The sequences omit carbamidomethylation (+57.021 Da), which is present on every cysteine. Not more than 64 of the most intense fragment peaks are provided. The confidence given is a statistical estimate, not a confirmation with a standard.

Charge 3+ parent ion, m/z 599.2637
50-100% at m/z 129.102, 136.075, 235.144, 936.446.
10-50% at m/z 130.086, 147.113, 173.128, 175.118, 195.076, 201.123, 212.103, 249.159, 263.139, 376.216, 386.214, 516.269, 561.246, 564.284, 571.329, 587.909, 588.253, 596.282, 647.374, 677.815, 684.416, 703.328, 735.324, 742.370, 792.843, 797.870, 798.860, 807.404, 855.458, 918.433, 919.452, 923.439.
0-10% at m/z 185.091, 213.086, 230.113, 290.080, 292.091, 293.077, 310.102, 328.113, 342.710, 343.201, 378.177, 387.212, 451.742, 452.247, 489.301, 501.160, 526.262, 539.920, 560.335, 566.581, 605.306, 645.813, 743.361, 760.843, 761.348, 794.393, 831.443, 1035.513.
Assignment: NPDDYCEAM(ox)LGKPNR (prob. 99%)
Modifications: oxidation on M9; Chemical formula: C73H114N22O27S2; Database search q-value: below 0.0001; Species: Nasonia vitripennis
Fragment annotation: 175.12 is y1 | 386.21 is y3 | 571.33 is y5 | 684.42 is y6 | 342.71 is y6^2 | 831.44 is y7 | 451.74 is y8^2 | 516.27 is y9^2 | 596.28 is y10^2 | 677.82 is y11^2 | 735.32 is y12^2 | 792.84 is y13^2 | 561.25 is y14^3 | 212.10 is b2 | 564.28 is y10-CH4SO^2 | 645.81 is y11-CH4SO^2 | 703.33 is y12-CH4SO^2 | 760.84 is y13-CH4SO^2 | 195.08 is b2-NH3 | 310.10 is b3-NH3 | 328.11 is internal-PDD | 136.08 is immonium Y | 452.25 is y8^2 M+1 | 761.35 is y13-CH4SO^2 M+1
Probably co-isolated: YVECSALTQK, 2+, precursor 599.79. Ions: 147.11 is y1 | 263.14 is b2 | 376.22 is y3 | 489.30 is y4 | 560.34 is y5 | 647.37 is y6 | 807.40 is y7 | 936.45 is y8 | 1035.51 is y9

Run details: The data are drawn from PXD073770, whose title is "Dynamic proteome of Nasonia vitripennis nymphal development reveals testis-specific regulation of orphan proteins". The sample is from Nasonia vitripennis. Digestion was done with trypsin. Instrument of acquisition: Q Exactive HF.